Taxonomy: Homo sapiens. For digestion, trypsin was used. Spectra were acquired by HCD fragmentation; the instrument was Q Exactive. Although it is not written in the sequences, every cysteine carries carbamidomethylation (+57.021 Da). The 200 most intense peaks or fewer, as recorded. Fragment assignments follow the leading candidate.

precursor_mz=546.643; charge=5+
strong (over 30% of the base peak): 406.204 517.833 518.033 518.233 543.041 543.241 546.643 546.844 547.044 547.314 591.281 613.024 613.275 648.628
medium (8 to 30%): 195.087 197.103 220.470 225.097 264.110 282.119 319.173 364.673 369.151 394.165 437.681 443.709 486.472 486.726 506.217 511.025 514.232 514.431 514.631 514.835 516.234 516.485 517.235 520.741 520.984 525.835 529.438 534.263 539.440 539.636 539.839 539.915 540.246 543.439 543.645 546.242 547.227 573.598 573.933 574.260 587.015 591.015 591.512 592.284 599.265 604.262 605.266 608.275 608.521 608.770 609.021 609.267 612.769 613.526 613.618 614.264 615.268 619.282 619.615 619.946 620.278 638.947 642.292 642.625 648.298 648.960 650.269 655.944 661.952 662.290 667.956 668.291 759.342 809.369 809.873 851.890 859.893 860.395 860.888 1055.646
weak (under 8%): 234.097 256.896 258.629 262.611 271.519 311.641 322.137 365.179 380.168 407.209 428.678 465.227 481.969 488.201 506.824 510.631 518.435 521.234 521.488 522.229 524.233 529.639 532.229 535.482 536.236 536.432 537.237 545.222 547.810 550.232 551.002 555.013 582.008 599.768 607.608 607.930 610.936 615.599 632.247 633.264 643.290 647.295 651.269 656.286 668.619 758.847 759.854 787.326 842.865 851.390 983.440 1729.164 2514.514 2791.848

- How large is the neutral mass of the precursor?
  From (m/z − 1.00728) × 5 we get 2728.179 Da.

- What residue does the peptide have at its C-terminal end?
  R, that is, arginine.

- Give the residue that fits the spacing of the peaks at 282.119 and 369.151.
  Peak-to-peak difference 87.032; matches serine (S), residue mass 87.032.

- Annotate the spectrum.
  319.173 y3, 406.204 y4, 534.263 y5, 591.281 y6, 364.673 y7^2+, 443.709 y9^2+, 758.847 y15^2+, 809.369 y16^2+, 539.915 y16^3+, 859.893 y17^2+, 573.598 y17^3+, 619.282 y18^3+, 648.298 y19^3+, 517.833 y25^5+, 282.119 b3, 369.151 b4, 650.269 b7, 787.326 b8, 394.165 b8^2+, 437.681 b9^2+, 638.947 b19^3+, 667.956 b20^3+, 258.629 y5-H2O^2+, 574.260 y6-NH3, 642.292 y13-H2O^2+, 264.110 b3-H2O, 632.247 b7-H2O, 428.678 b9-H2O^2+, 543.041 parent-H2O^5+, 543.241 parent-NH3^5+, 546.643 parent^5+, 365.179 y7^2+ iso1, 407.209 y4 iso1, 518.033 y25^5+ iso1, 518.233 y25^5+ iso2, 518.435 y25^5+ iso3, 540.246 y16^3+ iso1, 543.439 parent-NH3^5+ iso1, 546.844 parent^5+ iso1, 547.044 parent^5+ iso2, 573.933 y17^3+ iso1, 592.284 y6 iso1, 619.615 y18^3+ iso1, 619.946 y18^3+ iso2, 620.278 y18^3+ iso3, 648.628 y19^3+ iso1, 648.960 y19^3+ iso2, 651.269 b7 iso1, 668.291 b20^3+ iso1, 759.342 y15^2+ iso1, 809.873 y16^2+ iso1, 860.395 y17^2+ iso1

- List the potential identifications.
  SGHSGSHHSHTTSQGRSDASHGQSGSR
Confidence in the match: confident, 99%
Could also be: none close